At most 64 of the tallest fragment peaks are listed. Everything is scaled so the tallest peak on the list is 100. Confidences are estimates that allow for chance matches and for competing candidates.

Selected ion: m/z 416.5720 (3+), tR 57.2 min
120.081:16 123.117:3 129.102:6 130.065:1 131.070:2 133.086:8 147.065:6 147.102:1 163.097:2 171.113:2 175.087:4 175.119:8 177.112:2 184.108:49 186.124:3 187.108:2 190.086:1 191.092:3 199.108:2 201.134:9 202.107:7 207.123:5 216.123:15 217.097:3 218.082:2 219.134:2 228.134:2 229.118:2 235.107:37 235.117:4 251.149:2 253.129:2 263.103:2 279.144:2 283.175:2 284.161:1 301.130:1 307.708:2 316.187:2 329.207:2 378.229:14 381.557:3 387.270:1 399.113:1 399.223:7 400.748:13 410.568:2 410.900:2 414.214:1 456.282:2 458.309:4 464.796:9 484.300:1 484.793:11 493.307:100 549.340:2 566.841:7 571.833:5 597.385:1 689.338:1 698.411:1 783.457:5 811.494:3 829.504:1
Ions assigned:
120.081 Imm-F
171.113 internal-AV
175.119 y1
186.124 internal-GK
235.107 a2
263.103 b2
307.708 y5++
329.207 y8+++
378.229 y9+++
387.270 y3
400.748 y6++
410.568 precursor-H2O+++
410.900 precursor-NH3+++
456.282 y7-NH3++
458.309 y4
464.796 y7++
484.793 y8-NH3++
493.307 y8++
566.841 y9++
597.385 y5-NH3
783.457 y6-NH3
What it could be:
* DFGKWRAVLR (prob. 99%)
Monoisotopic mass: 1246.6935 Da | Error: +0.6 ppm | Share of listed intensity explained: 57%

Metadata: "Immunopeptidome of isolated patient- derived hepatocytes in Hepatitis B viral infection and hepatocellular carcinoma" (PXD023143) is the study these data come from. Sample from Homo sapiens. The sample: extract: HLA-I bound peptides (immunoprecipitation). A protease was not used on the sample before the peptides were measured. Acquisition details: instrument Orbitrap Fusion Lumos, fragmentation HCD.